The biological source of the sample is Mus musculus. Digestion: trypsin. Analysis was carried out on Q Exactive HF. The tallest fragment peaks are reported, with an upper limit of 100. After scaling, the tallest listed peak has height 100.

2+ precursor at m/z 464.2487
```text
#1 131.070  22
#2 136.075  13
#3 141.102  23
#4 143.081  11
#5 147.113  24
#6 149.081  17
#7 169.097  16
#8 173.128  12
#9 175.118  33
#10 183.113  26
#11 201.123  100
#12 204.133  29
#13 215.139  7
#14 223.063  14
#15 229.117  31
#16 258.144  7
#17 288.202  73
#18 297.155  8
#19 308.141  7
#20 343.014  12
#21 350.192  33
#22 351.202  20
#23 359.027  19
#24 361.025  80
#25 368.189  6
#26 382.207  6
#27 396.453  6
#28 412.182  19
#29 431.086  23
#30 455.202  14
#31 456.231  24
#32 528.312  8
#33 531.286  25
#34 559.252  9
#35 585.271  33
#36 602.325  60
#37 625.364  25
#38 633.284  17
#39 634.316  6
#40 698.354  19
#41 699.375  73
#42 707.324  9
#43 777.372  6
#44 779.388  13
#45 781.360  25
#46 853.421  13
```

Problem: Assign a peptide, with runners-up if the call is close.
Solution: EVPAQDLR
Confidence: 99%

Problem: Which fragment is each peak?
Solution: y1 175.118, a2 201.123, b2 229.117, y2 288.202, internal PAQ 297.155, y6^2 350.192, internal PAQD 412.182, y4 531.286, y5 602.325, y6 699.375

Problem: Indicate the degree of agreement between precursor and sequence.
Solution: Calculated m/z 464.2483 implies an error of +0.8 ppm.

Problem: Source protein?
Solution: Cell division cycle 7-related protein kinase (Cdc7, Q9Z0H0), residues 443 to 450.